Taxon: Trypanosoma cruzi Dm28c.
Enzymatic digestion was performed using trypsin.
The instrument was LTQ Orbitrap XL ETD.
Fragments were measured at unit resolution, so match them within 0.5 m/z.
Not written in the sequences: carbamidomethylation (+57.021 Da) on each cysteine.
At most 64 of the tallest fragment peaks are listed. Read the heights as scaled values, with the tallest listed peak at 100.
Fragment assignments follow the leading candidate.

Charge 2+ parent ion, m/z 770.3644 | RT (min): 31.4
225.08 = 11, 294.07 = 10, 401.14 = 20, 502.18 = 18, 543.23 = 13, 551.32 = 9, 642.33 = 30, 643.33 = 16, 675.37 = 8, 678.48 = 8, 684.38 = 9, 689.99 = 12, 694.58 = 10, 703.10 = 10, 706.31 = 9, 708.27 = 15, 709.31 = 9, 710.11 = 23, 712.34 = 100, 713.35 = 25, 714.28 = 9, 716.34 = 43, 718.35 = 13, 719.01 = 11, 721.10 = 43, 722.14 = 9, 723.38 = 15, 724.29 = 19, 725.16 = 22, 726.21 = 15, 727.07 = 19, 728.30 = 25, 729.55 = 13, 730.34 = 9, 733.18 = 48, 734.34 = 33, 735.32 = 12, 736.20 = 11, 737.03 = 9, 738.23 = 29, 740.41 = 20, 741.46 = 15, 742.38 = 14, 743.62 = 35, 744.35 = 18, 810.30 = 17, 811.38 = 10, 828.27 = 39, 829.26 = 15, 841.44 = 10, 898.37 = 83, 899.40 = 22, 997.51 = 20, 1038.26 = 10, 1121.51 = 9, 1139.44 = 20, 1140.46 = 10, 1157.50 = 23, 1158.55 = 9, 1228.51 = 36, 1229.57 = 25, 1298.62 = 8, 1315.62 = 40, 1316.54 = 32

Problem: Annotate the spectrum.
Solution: y6 (712.34) | y8 (898.37) | y12 (1315.62) | b8 (828.27) | y11 (1228.51) | y12 M+1 (1316.54) | b6 (642.33) | y11 M+1 (1229.57) | y6 M+1 (713.35) | y10 (1157.50) | y8 M+1 (899.40) | y9 (997.51) | b11 (1139.44) | y3 (401.14) | y13 2+ (727.07) | y4 (502.18) | b8-H2O (810.30) | b6 M+1 (643.33) | b8 M+1 (829.26) | b5 (543.23) | b2 (225.08) | b10 (1038.26) | b3-H2O (294.07) | y7 (841.44) | b8-H2O M+1 (811.38) | y10 M+1 (1158.55) | b11-H2O (1121.51)

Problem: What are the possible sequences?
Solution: SHSACVGEPLTPER - 0.99

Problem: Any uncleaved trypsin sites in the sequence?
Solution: No missed cleavages.